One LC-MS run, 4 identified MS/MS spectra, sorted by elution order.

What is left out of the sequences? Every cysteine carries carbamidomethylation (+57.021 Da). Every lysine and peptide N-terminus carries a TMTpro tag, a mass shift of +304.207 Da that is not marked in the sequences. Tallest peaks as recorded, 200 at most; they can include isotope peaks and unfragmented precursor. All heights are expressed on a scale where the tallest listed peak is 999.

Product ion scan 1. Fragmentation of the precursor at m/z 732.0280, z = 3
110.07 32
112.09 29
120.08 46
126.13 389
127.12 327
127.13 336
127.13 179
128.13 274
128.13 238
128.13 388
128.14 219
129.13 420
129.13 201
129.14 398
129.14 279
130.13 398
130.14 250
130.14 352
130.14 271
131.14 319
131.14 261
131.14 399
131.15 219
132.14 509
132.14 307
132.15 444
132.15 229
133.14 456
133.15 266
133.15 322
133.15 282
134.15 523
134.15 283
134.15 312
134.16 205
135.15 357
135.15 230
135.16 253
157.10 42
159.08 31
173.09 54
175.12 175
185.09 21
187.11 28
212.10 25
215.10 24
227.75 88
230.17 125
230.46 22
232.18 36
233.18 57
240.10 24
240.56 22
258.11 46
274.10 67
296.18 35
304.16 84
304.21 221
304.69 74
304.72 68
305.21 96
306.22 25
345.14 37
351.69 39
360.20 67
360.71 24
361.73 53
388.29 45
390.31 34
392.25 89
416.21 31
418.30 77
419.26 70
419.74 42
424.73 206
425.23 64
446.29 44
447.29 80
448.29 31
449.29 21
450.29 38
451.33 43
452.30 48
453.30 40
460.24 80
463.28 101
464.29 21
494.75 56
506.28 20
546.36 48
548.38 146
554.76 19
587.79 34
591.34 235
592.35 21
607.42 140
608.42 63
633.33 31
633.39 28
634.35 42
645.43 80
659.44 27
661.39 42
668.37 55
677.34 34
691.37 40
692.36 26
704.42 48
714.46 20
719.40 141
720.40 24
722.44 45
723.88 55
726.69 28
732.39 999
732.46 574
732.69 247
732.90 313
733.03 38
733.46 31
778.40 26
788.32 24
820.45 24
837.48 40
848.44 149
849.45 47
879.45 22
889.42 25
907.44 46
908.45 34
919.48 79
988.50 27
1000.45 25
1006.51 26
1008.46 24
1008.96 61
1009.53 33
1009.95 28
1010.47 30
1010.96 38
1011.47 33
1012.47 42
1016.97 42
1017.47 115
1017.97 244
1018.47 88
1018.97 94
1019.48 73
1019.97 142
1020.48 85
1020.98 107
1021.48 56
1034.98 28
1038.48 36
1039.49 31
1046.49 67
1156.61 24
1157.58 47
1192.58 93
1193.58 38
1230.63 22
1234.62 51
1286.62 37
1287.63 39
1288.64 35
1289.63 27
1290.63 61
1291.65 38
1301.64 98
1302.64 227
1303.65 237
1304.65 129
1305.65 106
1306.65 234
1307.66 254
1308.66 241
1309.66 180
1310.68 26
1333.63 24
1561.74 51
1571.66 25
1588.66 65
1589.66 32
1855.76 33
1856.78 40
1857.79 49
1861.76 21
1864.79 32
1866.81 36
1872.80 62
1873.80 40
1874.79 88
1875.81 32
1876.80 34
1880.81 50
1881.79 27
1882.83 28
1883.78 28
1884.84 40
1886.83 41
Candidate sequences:
1. NSQGSEMFGDDDKR (firm)
Explained intensity: 55%; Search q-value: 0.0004
Assignments: 175.12: y1, 607.42: y2, 304.21: y2(2+), 722.44: y3, 361.73: y3(2+), 837.48: y4, 1009.53: y6, 1156.61: y7, 1287.63: y8, 419.26: b1, 506.28: b2, 634.35: b3, 691.37: b4, 778.40: b5, 907.44: b6, 1038.48: b7, 1010.47: b13(2+), 704.42: y3-H2O, 820.45: y4-NH3, 889.42: b6-H2O, 879.45: a6, 112.09: immonium R-NH3, 120.08: immonium F, 305.21: tag ion, 126.13: reporter ion, 127.12: reporter ion, 127.13: reporter ion, 127.13: reporter ion, 128.13: reporter ion, 128.13: reporter ion, 128.13: reporter ion, 128.14: reporter ion, 129.13: reporter ion, 129.13: reporter ion, 129.14: reporter ion, 129.14: reporter ion, 130.13: reporter ion, 130.14: reporter ion, 130.14: reporter ion, 130.14: reporter ion, 131.14: reporter ion, 131.14: reporter ion, 131.14: reporter ion, 131.15: reporter ion, 132.14: reporter ion, 132.14: reporter ion, 132.15: reporter ion, 132.15: reporter ion, 133.14: reporter ion, 133.15: reporter ion, 133.15: reporter ion, 133.15: reporter ion, 134.15: reporter ion, 134.15: reporter ion, 134.15: reporter ion, 134.16: reporter ion, 135.15: reporter ion, 135.15: reporter ion, 135.16: reporter ion, 304.72: y2(2+)+i, 306.22: tag ion+i, 608.42: y2+i, 908.45: b6+i, 1010.96: b13(2+)+i, 1011.47: b13(2+)+2i, 1039.49: b7+i

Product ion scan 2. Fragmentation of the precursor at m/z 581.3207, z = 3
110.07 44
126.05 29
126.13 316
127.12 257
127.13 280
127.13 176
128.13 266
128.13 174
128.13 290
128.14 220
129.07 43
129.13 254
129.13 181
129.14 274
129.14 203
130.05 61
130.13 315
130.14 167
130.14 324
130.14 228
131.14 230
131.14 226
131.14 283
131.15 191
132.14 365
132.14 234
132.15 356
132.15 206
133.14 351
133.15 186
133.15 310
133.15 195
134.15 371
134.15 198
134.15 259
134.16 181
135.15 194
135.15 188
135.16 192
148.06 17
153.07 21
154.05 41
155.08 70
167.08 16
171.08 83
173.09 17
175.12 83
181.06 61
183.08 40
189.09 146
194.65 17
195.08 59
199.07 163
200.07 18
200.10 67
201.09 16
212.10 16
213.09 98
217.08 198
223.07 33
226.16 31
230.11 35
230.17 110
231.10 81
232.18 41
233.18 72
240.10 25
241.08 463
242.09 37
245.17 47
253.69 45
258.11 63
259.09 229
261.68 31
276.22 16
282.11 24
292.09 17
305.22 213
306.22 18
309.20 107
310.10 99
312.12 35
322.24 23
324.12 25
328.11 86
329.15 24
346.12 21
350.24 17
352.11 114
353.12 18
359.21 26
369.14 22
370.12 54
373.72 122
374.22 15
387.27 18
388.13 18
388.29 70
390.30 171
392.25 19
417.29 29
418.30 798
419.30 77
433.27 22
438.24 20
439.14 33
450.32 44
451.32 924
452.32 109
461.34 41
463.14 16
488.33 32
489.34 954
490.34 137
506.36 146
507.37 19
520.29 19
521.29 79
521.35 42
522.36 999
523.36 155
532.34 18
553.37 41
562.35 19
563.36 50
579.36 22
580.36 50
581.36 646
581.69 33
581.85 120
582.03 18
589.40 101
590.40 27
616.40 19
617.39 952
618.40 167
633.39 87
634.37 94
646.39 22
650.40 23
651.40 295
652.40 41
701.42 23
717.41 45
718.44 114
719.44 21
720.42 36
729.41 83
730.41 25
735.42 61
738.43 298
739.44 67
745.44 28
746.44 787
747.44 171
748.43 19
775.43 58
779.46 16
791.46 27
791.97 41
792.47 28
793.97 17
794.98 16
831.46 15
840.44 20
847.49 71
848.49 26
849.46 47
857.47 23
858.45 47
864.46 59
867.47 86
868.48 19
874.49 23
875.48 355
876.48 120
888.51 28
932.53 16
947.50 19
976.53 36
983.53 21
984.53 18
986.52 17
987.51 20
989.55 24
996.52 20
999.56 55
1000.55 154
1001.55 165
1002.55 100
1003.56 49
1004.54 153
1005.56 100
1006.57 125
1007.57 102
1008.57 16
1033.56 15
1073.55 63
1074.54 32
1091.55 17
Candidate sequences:
1. LAQEEESEAK (firm)
Explained intensity: 79%; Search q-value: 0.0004
Assignments: 451.32: y1, 226.16: y1(2+), 522.36: y2, 261.68: y2(2+), 651.40: y3, 738.43: y4, 867.47: y5, 996.52: y6, 418.30: b1, 489.34: b2, 617.39: b3, 746.44: b4, 875.48: b5, 1091.55: b7, 633.39: y3-H2O, 634.37: y3-NH3, 720.42: y4-H2O, 849.46: y5-H2O, 729.41: b4-NH3, 857.47: b5-H2O, 858.45: b5-NH3, 986.52: b6-H2O, 1073.55: b7-H2O, 390.30: a1, 461.34: a2, 589.40: a3, 718.44: a4, 847.49: a5, 173.09: EA-CO internal, 183.08: EA-H2O internal, 189.09: ES-CO internal, 199.07: ES-H2O internal, 200.10: AQ internal, 201.09: EA internal, 217.08: ES internal, 230.11: QE-CO internal, 231.10: EE-CO internal, 240.10: QE-H2O internal, 241.08: EE-H2O internal, 258.11: QE internal, 259.09: EE internal, 328.11: EES-H2O internal, 329.15: AQE internal, 346.12: EES internal, 370.12: EEE-H2O internal, 388.13: EEE internal, 305.22: tag ion, 126.13: reporter ion, 127.12: reporter ion, 127.13: reporter ion, 127.13: reporter ion, 128.13: reporter ion, 128.13: reporter ion, 128.13: reporter ion, 128.14: reporter ion, 129.13: reporter ion, 129.13: reporter ion, 129.14: reporter ion, 129.14: reporter ion, 130.13: reporter ion, 130.14: reporter ion, 130.14: reporter ion, 130.14: reporter ion, 131.14: reporter ion, 131.14: reporter ion, 131.14: reporter ion, 131.15: reporter ion, 132.14: reporter ion, 132.14: reporter ion, 132.15: reporter ion, 132.15: reporter ion, 133.14: reporter ion, 133.15: reporter ion, 133.15: reporter ion, 133.15: reporter ion, 134.15: reporter ion, 134.15: reporter ion, 134.15: reporter ion, 134.16: reporter ion, 135.15: reporter ion, 135.15: reporter ion, 135.16: reporter ion, 200.07: ES-H2O internal+i, 242.09: EE-H2O internal+i, 306.22: tag ion+i, 419.30: b1+i, 452.32: y1+i, 490.34: b2+i, 523.36: y2+i, 590.40: a3+i, 618.40: b3+i, 652.40: y3+i, 719.44: a4+i, 730.41: b4-NH3+i, 739.44: y4+i, 747.44: b4+i, 848.49: a5+i, 868.48: y5+i, 876.48: b5+i, 987.51: b6-H2O+i, 1074.54: b7-H2O+i

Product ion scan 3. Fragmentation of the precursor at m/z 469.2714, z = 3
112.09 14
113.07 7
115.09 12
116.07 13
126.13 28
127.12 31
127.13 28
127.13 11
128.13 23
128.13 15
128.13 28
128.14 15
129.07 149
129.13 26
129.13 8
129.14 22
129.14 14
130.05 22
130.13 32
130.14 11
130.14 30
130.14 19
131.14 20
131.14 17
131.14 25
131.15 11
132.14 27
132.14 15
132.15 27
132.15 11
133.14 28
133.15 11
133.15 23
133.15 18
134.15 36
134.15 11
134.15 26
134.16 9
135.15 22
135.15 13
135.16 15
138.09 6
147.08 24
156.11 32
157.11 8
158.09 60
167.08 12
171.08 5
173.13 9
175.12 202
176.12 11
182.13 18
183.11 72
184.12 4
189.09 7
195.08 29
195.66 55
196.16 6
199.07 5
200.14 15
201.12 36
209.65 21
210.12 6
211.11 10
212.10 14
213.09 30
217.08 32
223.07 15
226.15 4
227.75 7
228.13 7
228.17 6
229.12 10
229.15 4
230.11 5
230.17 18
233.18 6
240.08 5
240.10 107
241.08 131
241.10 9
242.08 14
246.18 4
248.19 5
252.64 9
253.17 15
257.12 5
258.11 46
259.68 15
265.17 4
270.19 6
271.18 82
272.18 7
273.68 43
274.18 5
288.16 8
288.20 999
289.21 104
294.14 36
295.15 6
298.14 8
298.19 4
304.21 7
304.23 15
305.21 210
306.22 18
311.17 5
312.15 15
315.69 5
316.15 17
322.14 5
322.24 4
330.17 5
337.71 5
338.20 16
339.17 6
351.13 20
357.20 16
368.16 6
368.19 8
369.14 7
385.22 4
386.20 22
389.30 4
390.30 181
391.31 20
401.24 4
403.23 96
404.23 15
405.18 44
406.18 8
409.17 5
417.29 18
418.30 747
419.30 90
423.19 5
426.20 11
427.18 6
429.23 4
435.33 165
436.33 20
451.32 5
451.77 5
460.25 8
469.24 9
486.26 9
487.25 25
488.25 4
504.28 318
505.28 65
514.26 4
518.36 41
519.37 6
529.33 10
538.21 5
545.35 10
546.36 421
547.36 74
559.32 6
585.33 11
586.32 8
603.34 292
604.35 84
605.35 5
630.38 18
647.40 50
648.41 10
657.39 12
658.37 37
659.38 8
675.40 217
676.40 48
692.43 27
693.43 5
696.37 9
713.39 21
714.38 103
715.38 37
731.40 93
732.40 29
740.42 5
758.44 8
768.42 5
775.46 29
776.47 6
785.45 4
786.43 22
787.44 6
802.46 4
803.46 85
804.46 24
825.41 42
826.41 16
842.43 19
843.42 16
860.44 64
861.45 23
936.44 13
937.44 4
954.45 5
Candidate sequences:
1. LQEQVTDLR (firm)
Explained intensity: 82%; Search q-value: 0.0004
Assignments: 175.12: y1, 288.20: y2, 403.23: y3, 504.28: y4, 252.64: y4(2+), 603.34: y5, 731.40: y6, 860.44: y7, 418.30: b1, 546.36: b2, 675.40: b3, 803.46: b4, 157.11: y1-H2O, 158.09: y1-NH3, 270.19: y2-H2O, 271.18: y2-NH3, 385.22: y3-H2O, 386.20: y3-NH3, 486.26: y4-H2O, 487.25: y4-NH3, 585.33: y5-H2O, 586.32: y5-NH3, 713.39: y6-H2O, 714.38: y6-NH3, 357.20: y6-H2O(2+), 842.43: y7-H2O, 843.42: y7-NH3, 529.33: b2-NH3, 657.39: b3-H2O, 658.37: b3-NH3, 785.45: b4-H2O, 786.43: b4-NH3, 390.30: a1, 518.36: a2, 647.40: a3, 775.46: a4, 173.13: VT-CO internal, 183.11: VT-H2O internal, 189.09: TD-CO internal, 199.07: TD-H2O internal, 200.14: QV-CO internal, 201.12: VT internal, 217.08: TD internal, 228.13: QV internal, 229.12: DL internal, 230.11: QE-CO internal, 240.10: QE-H2O internal, 258.11: QE internal, 298.14: VTD-H2O internal, 312.15: TDL-H2O internal, 316.15: VTD internal, 330.17: TDL internal, 429.23: VTDL internal, 112.09: immonium R-NH3, 305.21: tag ion, 126.13: reporter ion, 127.12: reporter ion, 127.13: reporter ion, 127.13: reporter ion, 128.13: reporter ion, 128.13: reporter ion, 128.13: reporter ion, 128.14: reporter ion, 129.13: reporter ion, 129.13: reporter ion, 129.14: reporter ion, 129.14: reporter ion, 130.13: reporter ion, 130.14: reporter ion, 130.14: reporter ion, 130.14: reporter ion, 131.14: reporter ion, 131.14: reporter ion, 131.14: reporter ion, 131.15: reporter ion, 132.14: reporter ion, 132.14: reporter ion, 132.15: reporter ion, 132.15: reporter ion, 133.14: reporter ion, 133.15: reporter ion, 133.15: reporter ion, 133.15: reporter ion, 134.15: reporter ion, 134.15: reporter ion, 134.15: reporter ion, 134.16: reporter ion, 135.15: reporter ion, 135.15: reporter ion, 135.16: reporter ion, 176.12: y1+i, 184.12: VT-H2O internal+i, 241.10: QE-H2O internal+i, 272.18: y2-NH3+i, 289.21: y2+i, 306.22: tag ion+i, 391.31: a1+i, 404.23: y3+i, 419.30: b1+i, 488.25: y4-NH3+i, 505.28: y4+i, 519.37: a2+i, 547.36: b2+i, 604.35: y5+i, 605.35: y5+2i, 648.41: a3+i, 659.38: b3-NH3+i, 676.40: b3+i, 715.38: y6-NH3+i, 732.40: y6+i, 776.47: a4+i, 787.44: b4-NH3+i, 804.46: b4+i, 861.45: y7+i

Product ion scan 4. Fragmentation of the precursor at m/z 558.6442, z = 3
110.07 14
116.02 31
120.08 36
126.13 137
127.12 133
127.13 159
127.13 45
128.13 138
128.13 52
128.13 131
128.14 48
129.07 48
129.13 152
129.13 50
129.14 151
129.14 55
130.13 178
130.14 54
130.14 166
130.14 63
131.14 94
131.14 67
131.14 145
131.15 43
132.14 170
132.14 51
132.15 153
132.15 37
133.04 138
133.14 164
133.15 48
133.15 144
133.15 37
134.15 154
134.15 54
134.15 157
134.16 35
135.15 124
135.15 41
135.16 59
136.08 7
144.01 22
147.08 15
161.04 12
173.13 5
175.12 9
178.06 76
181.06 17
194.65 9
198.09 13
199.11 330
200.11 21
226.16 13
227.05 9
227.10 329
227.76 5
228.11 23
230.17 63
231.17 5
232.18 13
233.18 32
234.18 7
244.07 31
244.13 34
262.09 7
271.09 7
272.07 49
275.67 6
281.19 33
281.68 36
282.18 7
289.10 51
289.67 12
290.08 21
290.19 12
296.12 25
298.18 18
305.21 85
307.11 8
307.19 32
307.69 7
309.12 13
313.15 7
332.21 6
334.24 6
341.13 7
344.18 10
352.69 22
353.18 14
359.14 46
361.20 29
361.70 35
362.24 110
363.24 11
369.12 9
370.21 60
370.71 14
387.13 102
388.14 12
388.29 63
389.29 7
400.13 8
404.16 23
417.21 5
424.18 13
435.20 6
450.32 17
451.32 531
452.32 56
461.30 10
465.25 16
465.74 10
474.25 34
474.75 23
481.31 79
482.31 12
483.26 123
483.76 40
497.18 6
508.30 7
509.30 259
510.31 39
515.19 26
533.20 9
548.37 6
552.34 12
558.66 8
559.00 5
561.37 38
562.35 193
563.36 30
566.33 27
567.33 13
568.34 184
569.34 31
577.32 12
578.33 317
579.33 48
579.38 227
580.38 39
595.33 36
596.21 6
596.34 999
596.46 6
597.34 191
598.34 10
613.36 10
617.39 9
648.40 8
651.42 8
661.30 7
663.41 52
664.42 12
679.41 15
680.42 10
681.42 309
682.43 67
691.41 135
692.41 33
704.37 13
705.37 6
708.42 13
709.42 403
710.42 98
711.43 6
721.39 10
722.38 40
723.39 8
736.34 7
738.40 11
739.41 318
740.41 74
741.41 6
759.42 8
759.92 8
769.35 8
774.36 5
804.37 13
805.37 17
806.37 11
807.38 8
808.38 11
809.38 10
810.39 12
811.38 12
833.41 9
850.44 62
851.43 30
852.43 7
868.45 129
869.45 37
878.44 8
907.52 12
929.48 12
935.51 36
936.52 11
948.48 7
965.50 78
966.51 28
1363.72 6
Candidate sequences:
1. GFSIPECQK (firm)
Explained intensity: 88%; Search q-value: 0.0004
Assignments: 451.32: y1, 226.16: y1(2+), 579.38: y2, 290.19: y2(2+), 739.41: y3, 370.21: y3(2+), 868.45: y4, 965.50: y5, 483.26: y5(2+), 362.24: b1, 509.30: b2, 596.34: b3, 709.42: b4, 935.51: b6, 561.37: y2-H2O, 562.35: y2-NH3, 281.68: y2-NH3(2+), 721.39: y3-H2O, 722.38: y3-NH3, 361.70: y3-NH3(2+), 850.44: y4-H2O, 948.48: y5-NH3, 474.25: y5-H2O(2+), 578.33: b3-H2O, 691.41: b4-H2O, 334.24: a1, 481.31: a2, 568.34: a3, 681.42: a4, 907.52: a6, 199.11: PE-CO internal, 227.10: PE internal, 262.09: EC-CO internal, 272.07: EC-H2O internal, 289.10: CQ internal, 290.08: EC internal, 369.12: PEC-H2O internal, 387.13: PEC internal, 515.19: PECQ internal, 120.08: immonium F, 133.04: immonium C(cam), 305.21: tag ion, 126.13: reporter ion, 127.12: reporter ion, 127.13: reporter ion, 127.13: reporter ion, 128.13: reporter ion, 128.13: reporter ion, 128.13: reporter ion, 128.14: reporter ion, 129.13: reporter ion, 129.13: reporter ion, 129.14: reporter ion, 129.14: reporter ion, 130.13: reporter ion, 130.14: reporter ion, 130.14: reporter ion, 130.14: reporter ion, 131.14: reporter ion, 131.14: reporter ion, 131.14: reporter ion, 131.15: reporter ion, 132.14: reporter ion, 132.14: reporter ion, 132.15: reporter ion, 132.15: reporter ion, 133.14: reporter ion, 133.15: reporter ion, 133.15: reporter ion, 133.15: reporter ion, 134.15: reporter ion, 134.15: reporter ion, 134.15: reporter ion, 134.16: reporter ion, 135.15: reporter ion, 135.15: reporter ion, 135.16: reporter ion, 200.11: PE-CO internal+i, 228.11: PE internal+i, 282.18: y2-NH3(2+)+i, 363.24: b1+i, 370.71: y3(2+)+i, 388.14: PEC internal+i, 452.32: y1+i, 474.75: y5-H2O(2+)+i, 482.31: a2+i, 483.76: y5(2+)+i, 510.31: b2+i, 563.36: y2-NH3+i, 569.34: a3+i, 579.33: b3-H2O+i, 580.38: y2+i, 597.34: b3+i, 598.34: b3+2i, 682.43: a4+i, 692.41: b4-H2O+i, 710.42: b4+i, 711.43: b4+2i, 723.39: y3-NH3+i, 740.41: y3+i, 741.41: y3+2i, 869.45: y4+i, 936.52: b6+i, 966.51: y5+i

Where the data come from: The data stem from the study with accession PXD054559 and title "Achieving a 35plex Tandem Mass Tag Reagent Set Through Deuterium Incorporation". Source organism: Homo sapiens. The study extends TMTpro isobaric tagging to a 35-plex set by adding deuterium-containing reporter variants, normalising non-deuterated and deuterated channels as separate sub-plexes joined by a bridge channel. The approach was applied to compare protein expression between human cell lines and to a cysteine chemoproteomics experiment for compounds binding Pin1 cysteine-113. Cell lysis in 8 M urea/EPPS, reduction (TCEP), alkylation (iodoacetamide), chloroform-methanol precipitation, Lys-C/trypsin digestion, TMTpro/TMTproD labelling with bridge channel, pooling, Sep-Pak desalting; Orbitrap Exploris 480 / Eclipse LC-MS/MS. The protease here was trypsin. Note that fragmentation was by HCD.